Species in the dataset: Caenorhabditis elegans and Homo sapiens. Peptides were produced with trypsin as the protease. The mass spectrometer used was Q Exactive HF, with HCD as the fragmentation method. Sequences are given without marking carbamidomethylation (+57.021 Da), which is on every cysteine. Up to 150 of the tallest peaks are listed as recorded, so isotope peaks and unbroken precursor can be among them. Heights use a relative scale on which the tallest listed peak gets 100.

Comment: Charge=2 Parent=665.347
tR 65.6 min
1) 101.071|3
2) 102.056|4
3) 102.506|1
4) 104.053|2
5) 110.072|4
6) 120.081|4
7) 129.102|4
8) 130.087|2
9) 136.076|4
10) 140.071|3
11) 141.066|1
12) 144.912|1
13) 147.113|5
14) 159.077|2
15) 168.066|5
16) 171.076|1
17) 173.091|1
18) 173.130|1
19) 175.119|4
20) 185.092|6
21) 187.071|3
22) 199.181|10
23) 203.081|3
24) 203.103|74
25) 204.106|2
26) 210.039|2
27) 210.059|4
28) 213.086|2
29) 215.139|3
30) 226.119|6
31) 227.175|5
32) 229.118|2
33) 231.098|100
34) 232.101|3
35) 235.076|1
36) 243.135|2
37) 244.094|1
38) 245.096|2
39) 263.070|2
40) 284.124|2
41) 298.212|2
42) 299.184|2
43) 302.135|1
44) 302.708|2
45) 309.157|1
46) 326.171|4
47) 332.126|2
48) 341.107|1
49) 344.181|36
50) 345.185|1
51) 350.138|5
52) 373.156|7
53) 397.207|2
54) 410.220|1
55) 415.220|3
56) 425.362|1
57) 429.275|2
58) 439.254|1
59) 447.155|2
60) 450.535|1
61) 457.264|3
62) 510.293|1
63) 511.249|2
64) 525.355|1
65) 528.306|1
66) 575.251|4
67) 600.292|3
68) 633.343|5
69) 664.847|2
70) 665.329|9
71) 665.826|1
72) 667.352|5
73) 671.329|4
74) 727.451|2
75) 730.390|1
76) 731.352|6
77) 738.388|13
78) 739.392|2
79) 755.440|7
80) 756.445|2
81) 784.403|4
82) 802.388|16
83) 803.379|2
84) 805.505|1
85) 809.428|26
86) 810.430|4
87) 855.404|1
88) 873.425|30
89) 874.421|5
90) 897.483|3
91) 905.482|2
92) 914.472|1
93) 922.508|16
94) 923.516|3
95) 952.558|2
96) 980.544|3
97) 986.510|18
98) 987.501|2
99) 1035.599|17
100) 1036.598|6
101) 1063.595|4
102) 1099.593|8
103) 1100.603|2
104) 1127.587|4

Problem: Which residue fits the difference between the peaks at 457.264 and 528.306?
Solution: Here the gap is 71.042, a match for alanine (A) with its residue mass of 71.037.

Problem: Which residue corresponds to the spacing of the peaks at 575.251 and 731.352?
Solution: gap=156.101; residue=arginine (R); residue mass=156.101

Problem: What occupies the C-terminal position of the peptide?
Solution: It is serine (S).

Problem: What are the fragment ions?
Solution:
101.071 → Imm-Q
102.056 → Imm-E
104.053 → Imm-M
185.092 → y_2-H2O+
199.181 → internal LL-CO
203.103 → y_2+
204.106 → y_2+ M+1
213.086 → b_2-H2O+
215.139 → internal EL-CO
226.119 → internal PQ
227.175 → internal LL
231.098 → b_2+
232.101 → b_2+ M+1
243.135 → internal EL
245.096 → internal M(+15.99)P
298.212 → internal LLA
299.184 → internal AAR
326.171 → b_3-H2O+
332.126 → y_3-H2O+
344.181 → b_3+
345.185 → b_3+ M+1
350.138 → y_3+
373.156 → internal PQM(+15.99)
439.254 → b_4-H2O+
457.264 → b_4+
510.293 → b_5-H2O+
511.249 → y_5-CH4SO+
528.306 → b_5+
575.251 → y_5+
633.343 → prec-CH4SO++
667.352 → y_6-CH4SO+
727.451 → a_7+
731.352 → y_6+
738.388 → y_7-CH4SO+
739.392 → y_7-CH4SO+ M+1
755.440 → b_7+
756.445 → b_7+ M+1
802.388 → y_7+
809.428 → y_8-CH4SO+
810.430 → y_8-CH4SO+ M+1
873.425 → y_8+
922.508 → y_9-CH4SO+
923.516 → y_9-CH4SO+ M+1
952.558 → a_9+
980.544 → b_9+
986.510 → y_9+
1035.599 → y_10-CH4SO+
1036.598 → y_10-CH4SO+ M+1
1063.595 → b_10-CH4SO+
1099.593 → y_10+
1100.603 → y_10+ M+1
1127.587 → b_10+

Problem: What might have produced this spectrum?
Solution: TELLAARPQM(+15.99)PS (99%)

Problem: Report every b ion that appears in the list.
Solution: b2, b3, b4, b5, b7, b9 and b10.

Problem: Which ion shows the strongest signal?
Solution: The peak at m/z 231.098 comes from b_2+, that is, the first 2 residues (TE), charge 1+.

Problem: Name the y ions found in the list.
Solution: y2, y3, y5, y6, y7, y8, y9 and y10.